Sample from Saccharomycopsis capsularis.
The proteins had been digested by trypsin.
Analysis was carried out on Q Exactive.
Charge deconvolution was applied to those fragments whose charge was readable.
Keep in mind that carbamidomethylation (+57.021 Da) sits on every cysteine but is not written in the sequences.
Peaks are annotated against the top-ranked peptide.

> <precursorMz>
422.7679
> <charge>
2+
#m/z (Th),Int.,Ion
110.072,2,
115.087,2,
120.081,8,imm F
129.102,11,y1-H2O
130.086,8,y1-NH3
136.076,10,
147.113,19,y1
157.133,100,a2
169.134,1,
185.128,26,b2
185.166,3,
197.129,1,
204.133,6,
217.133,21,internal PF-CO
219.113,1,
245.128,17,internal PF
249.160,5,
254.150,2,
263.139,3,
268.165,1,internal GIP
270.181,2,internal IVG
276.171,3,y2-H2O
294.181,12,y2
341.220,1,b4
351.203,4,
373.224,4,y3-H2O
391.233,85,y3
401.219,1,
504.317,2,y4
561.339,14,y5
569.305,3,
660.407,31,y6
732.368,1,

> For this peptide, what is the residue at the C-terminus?
Lysine, written K.

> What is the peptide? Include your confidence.
AIVGIPFK
Estimated probability: 0.99
Other contenders: none

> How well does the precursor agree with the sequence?
Against the calculated m/z of 422.7682, the error is -0.7 ppm.

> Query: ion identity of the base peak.
For m/z 157.133, the assignment is a2: the first 2 residues (AI), charge 1+, minus CO.

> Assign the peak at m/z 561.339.
For m/z 561.339, the assignment is y5: the last 5 residues (GIPFK), charge 1+.